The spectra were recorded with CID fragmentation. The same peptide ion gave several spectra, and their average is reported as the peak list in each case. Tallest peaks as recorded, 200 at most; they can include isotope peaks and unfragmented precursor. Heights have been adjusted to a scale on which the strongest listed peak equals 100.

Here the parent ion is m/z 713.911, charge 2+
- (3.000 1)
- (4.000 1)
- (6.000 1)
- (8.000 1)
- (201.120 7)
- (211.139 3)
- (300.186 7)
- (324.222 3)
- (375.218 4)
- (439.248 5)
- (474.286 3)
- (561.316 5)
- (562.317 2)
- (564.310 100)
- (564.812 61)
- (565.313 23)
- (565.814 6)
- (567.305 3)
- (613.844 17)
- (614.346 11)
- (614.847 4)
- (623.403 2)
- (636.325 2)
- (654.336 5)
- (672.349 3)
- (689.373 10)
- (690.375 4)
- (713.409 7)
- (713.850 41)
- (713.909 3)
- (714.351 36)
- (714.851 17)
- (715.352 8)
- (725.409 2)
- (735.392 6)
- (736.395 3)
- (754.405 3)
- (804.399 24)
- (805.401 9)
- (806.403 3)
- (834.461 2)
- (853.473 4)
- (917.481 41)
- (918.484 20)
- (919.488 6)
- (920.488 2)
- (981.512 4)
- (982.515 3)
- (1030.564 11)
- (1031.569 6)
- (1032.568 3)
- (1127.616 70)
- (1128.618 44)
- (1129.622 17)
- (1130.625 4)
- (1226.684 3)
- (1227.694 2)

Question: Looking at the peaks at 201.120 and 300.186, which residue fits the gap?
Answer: The match is valine (V): gap 99.066, residue mass 99.068.

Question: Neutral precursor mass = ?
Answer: Result 1425.807 Da; calc: (m/z − 1.00728) × 2.

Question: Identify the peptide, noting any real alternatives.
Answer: SLVPILDQSVVEK
Reliability: very strong, 99%

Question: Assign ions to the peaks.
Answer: 201.120 -> b2 | 211.139 -> internal PI | 300.186 -> b3 | 324.222 -> internal PIL | 375.218 -> y3 | 439.248 -> internal PILD | 474.286 -> y4 | 561.316 -> y5 | 562.317 -> y5 isotope | 564.310 -> y10(2+) | 564.812 -> y10(2+) isotope | 565.313 -> y10(2+) 2nd isotope | 565.814 -> y10(2+) 3rd isotope | 567.305 -> internal PILDQ | 613.844 -> y11(2+) | 614.346 -> y11(2+) isotope | 614.847 -> y11(2+) 2nd isotope | 623.403 -> b6 | 654.336 -> internal PILDQS | 672.349 -> y6-17 | 689.373 -> y6 | 690.375 -> y6 isotope | 713.909 -> precursor(2+) | 804.399 -> y7 | 805.401 -> y7 isotope | 806.403 -> y7 2nd isotope | 917.481 -> y8 | 918.484 -> y8 isotope | 919.488 -> y8 2nd isotope | 920.488 -> y8 3rd isotope | 1030.564 -> y9 | 1031.569 -> y9 isotope | 1032.568 -> y9 2nd isotope | 1127.616 -> y10 | 1128.618 -> y10 isotope | 1129.622 -> y10 2nd isotope | 1130.625 -> y10 3rd isotope | 1226.684 -> y11 | 1227.694 -> y11 isotope

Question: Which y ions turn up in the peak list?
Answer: y3, y4, y5, y6, y7, y8, y9, y10 and y11.

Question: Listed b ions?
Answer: b2, b3 and b6.

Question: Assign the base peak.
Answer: The ion y10(2+) gives the peak at m/z 564.310; it corresponds to the last 10 residues (PILDQSVVEK), charge 2+.